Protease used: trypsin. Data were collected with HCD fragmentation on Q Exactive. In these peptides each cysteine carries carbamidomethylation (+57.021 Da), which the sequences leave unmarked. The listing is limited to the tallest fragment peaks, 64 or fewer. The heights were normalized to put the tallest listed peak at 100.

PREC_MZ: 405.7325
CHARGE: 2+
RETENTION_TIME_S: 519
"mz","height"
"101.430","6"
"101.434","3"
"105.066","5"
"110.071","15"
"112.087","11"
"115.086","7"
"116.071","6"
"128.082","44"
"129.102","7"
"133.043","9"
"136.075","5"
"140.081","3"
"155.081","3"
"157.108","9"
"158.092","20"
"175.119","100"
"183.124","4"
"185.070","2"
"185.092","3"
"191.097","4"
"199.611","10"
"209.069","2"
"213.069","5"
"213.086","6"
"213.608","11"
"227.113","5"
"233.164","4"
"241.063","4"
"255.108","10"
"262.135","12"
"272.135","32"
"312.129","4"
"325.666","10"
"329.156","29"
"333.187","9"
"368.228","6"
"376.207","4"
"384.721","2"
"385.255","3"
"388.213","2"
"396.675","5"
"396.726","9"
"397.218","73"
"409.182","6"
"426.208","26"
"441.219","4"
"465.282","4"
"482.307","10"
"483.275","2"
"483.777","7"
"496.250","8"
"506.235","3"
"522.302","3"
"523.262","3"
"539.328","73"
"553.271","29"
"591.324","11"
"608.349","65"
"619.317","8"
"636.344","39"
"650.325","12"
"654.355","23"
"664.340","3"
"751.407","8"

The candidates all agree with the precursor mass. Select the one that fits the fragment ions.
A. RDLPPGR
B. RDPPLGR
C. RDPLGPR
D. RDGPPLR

Select D (RDGPPLR).

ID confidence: 99%
Labelled peaks:
* 112.087 = Imm-R-NH3
* 155.081 = internal GP
* 157.108 = y1-H2O
* 158.092 = y1-NH3
* 175.119 = y1
* 213.608 = b4++
* 255.108 = b2-NH3
* 262.135 = b5++
* 272.135 = b2
* 312.129 = b3-NH3
* 329.156 = b3
* 368.228 = y3-NH3
* 385.255 = y3
* 396.726 = parent-H2O++
* 397.218 = parent-NH3++
* 409.182 = b4-NH3
* 426.208 = b4
* 465.282 = y4-NH3
* 482.307 = y4
* 506.235 = b5-NH3
* 522.302 = y5-NH3
* 523.262 = b5
* 539.328 = y5
* 608.349 = a6
* 619.317 = b6-NH3
* 636.344 = b6
* 654.355 = y6